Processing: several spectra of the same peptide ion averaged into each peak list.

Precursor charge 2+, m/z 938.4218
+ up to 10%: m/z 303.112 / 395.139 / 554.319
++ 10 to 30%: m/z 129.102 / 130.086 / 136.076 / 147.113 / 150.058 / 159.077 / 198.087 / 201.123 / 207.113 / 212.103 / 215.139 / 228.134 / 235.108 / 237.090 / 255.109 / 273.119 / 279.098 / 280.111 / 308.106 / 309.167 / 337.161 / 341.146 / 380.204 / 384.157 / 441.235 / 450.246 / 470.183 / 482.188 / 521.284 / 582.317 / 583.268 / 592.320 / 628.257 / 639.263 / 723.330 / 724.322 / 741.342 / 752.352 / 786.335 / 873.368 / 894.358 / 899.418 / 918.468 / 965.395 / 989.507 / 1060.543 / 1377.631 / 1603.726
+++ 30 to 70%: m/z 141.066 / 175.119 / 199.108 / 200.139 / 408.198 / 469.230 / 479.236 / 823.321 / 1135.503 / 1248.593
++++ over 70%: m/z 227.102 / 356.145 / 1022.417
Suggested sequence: GTNPEELIGAAHAAC[Carbamidomethyl]FSM
Posterior probability: 99%
Modifications: carbamidomethylation on C15; Formula: C79H122N22O27S2; Theoretical neutral mass: 1874.8291 Da; Matched intensity: 53%; Cleavages seen: 12 of 17; From protein: Peroxiredoxin OsmC (osmC, P0C0L2); Organism: Escherichia coli
Peaks accounted for:
- 150.058: y1
- 237.090: y2
- 384.157: y3
- 823.321: y7
- 894.358: y8
- 965.395: y9
- 1022.417: y10
- 1135.503: y11
- 1248.593: y12
- 1377.631: y13
- 1603.726: y15
- 159.077: b2
- 273.119: b3
- 628.257: b6
- 741.342: b7
- 141.066: b2-18
- 255.109: b3-18
- 482.188: b5-17
- 723.330: b7-18
- 724.322: b7-17
- 303.112: int. AAC[Carbamidomethyl]
- 337.161: int. GAAH
- 341.146: int. NPE
- 356.145: int. PEE
- 395.139: int. C[Carbamidomethyl]FS
- 469.230: int. PEEL
- 470.183: int. NPEE
- 582.317: int. PEELI

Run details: The sample was sourced from Escherichia coli. Fragmentation mode: HCD.